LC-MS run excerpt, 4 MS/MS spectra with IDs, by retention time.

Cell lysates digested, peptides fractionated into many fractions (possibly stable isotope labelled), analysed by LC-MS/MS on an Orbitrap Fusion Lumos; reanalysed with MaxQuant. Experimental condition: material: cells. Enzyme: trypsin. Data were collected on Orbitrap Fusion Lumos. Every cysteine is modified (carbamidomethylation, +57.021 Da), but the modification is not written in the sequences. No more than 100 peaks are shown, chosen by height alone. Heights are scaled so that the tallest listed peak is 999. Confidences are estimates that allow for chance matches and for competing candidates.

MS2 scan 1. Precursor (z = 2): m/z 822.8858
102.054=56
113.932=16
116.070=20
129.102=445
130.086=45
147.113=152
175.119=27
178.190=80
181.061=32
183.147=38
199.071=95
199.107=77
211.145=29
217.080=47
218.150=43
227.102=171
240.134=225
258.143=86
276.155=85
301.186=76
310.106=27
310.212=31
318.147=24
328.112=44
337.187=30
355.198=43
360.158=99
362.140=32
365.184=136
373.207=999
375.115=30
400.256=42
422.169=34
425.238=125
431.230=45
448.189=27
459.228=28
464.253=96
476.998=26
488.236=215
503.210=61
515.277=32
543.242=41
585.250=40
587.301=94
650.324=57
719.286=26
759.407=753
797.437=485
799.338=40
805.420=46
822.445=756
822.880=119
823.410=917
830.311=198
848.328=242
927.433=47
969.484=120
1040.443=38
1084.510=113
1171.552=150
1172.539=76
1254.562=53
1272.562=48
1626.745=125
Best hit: ESEKSDGDPIVDPEK (confident, 99%)
Explained intensity: 53%
Neutral mass: 1643.757 Da
Order taken from the database: E1-S2, G7-D8, P9-I10
Ion assignments: 147.113: y1+ | 276.155: y2+ | 373.207: y3+ | 488.236: y4+ | 587.301: y5+ | 797.437: y7+ | 969.484: y9+ | 1084.510: y10+ | 1171.552: y11+ | 650.324: y12++ | 217.080: b2+ | 848.328: b8+ | 1272.562: b12+ | 129.102: y1-H2O+ | 130.086: y1-NH3+ | 258.143: y2-H2O+ | 355.198: y3-H2O+ | 199.071: b2-H2O+ | 328.112: b3-H2O+ | 543.242: b5-H2O+ | 830.311: b8-H2O+ | 1040.443: b10-H2O+ | 1254.562: b12-H2O+ | 102.054: a1+ | 822.880: precursor++ | 183.147: PI-CO internal | 199.107: PE-CO internal | 211.145: PI internal | 227.102: PE internal | 310.212: PIV internal | 375.115: SDGD internal | 425.238: DPIV internal

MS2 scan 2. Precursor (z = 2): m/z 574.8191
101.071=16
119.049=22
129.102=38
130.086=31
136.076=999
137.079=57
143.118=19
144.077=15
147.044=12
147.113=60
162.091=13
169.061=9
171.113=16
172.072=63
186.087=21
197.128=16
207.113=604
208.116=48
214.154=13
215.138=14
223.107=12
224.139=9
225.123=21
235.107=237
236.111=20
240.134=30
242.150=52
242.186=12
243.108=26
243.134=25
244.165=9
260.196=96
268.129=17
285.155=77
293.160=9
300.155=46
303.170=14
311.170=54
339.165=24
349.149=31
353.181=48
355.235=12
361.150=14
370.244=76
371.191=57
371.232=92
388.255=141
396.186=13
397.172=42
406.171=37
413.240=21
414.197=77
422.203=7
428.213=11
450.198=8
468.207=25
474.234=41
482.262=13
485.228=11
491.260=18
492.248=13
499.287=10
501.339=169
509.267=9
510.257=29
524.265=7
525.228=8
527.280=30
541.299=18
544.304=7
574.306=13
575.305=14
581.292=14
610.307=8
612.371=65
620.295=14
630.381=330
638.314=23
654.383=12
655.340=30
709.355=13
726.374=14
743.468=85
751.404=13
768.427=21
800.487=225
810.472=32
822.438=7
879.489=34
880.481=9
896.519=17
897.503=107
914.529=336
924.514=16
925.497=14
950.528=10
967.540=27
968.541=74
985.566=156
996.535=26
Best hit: YANGIEIQLK (confident, 99%)
Explained intensity: 83%
Neutral mass: 1147.624 Da
Order taken from the database: none
Ion assignments: 147.113: y1+ | 260.196: y2+ | 388.255: y3+ | 501.339: y4+ | 630.381: y5+ | 743.468: y6+ | 800.487: y7+ | 914.529: y8+ | 985.566: y9+ | 235.107: b2+ | 349.149: b3+ | 406.171: b4+ | 129.102: y1-H2O+ | 130.086: y1-NH3+ | 242.186: y2-H2O+ | 370.244: y3-H2O+ | 371.232: y3-NH3+ | 612.371: y5-H2O+ | 896.519: y8-H2O+ | 897.503: y8-NH3+ | 968.541: y9-NH3+ | 207.113: a2+ | 143.118: GI-CO internal | 144.077: NG-CO internal | 171.113: GI internal | 172.072: NG internal | 186.087: AN internal | 214.154: IQ-CO internal | 215.138: IE-CO internal | 225.123: IE-H2O internal | 242.150: IQ internal | 243.108: ANG internal | 243.134: IE internal | 285.155: NGI internal | 300.155: GIE internal | 353.181: EIQ-H2O internal | 355.235: IQL internal | 371.191: EIQ internal | 413.240: GIEI internal | 414.197: NGIE internal | 101.071: Imm-Q | 136.076: Imm-Y | 137.079: Imm-Y 13C | 208.116: a2+ 13C | 236.111: b2+ 13C

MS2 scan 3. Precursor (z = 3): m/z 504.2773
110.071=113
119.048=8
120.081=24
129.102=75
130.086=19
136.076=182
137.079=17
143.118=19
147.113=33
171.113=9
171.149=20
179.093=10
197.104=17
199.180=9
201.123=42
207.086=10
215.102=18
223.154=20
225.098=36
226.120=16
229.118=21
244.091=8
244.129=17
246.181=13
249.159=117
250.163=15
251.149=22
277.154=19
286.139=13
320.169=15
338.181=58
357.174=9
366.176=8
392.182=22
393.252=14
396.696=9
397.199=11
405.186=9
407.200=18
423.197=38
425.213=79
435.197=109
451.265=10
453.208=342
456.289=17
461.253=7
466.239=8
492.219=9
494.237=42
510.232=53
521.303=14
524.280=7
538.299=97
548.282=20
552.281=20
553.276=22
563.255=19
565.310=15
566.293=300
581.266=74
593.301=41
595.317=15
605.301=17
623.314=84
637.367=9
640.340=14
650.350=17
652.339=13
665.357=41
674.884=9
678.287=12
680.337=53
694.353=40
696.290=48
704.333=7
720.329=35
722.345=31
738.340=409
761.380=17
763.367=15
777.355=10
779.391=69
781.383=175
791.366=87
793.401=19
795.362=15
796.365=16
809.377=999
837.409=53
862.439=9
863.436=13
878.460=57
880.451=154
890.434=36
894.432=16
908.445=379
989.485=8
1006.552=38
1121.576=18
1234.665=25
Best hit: YILDKVEEGAFVK (probable, 90%)
Explained intensity: 14%
Neutral mass: 1509.810 Da
Order taken from the database: Y1-I2, G9-A10
Ion assignments: 147.113: y1+ | 246.181: y2+ | 393.252: y3+ | 521.303: y5+ | 650.350: y6+ | 779.391: y7+ | 878.460: y8+ | 1006.552: y9+ | 1121.576: y10+ | 1234.665: y11+ | 277.154: b2+ | 129.102: y1-H2O+ | 130.086: y1-NH3+ | 761.380: y7-H2O+ | 249.159: a2+ | 120.081: Imm-F | 136.076: Imm-Y | 137.079: Imm-Y 13C | 250.163: a2+ 13C

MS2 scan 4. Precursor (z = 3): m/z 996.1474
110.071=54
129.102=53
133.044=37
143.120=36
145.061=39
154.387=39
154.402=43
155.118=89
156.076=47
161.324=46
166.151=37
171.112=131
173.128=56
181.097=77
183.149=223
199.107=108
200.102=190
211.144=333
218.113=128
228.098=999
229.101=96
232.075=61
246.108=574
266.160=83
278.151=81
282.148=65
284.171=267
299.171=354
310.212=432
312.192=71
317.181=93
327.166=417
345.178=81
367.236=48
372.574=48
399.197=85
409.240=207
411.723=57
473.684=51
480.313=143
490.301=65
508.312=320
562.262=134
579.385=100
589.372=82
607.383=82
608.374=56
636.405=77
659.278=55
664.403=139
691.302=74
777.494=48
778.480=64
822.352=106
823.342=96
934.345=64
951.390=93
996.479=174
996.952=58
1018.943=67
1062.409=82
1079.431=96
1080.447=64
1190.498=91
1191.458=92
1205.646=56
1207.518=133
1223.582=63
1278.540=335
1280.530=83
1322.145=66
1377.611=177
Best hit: SGTVPTPLVVGLGAACEVAQQEMEYDHK (probable, 90%)
Explained intensity: 73%
Neutral mass: 2985.420 Da
Order taken from the database: S1-G2, P5-E17, H27-K28
Ion assignments: 284.171: y2+ | 399.197: y3+ | 200.102: y3++ | 562.262: y4+ | 691.302: y5+ | 822.352: y6+ | 951.390: y7+ | 1079.431: y8+ | 1207.518: y9+ | 1278.540: y10+ | 1377.611: y11+ | 145.061: b2+ | 246.108: b3+ | 345.178: b4+ | 129.102: y1-H2O+ | 266.160: y2-H2O+ | 934.345: y7-NH3+ | 1062.409: y8-NH3+ | 1190.498: y9-NH3+ | 228.098: b3-H2O+ | 327.166: b4-H2O+ | 218.113: a3+ | 317.181: a4+ | 171.112: GL internal | 181.097: PT-H2O internal | 183.149: PL-CO internal | 199.107: PT internal | 211.144: PL internal | 232.075: AC internal | 299.171: VAQ internal | 310.212: PLV internal | 312.192: TPL internal | 508.312: PTPLV internal | 579.385: PLVVGL internal | 607.383: PTPLVV internal | 110.071: Imm-H | 133.044: Imm-C(cam) | 229.101: b3-H2O+ 13C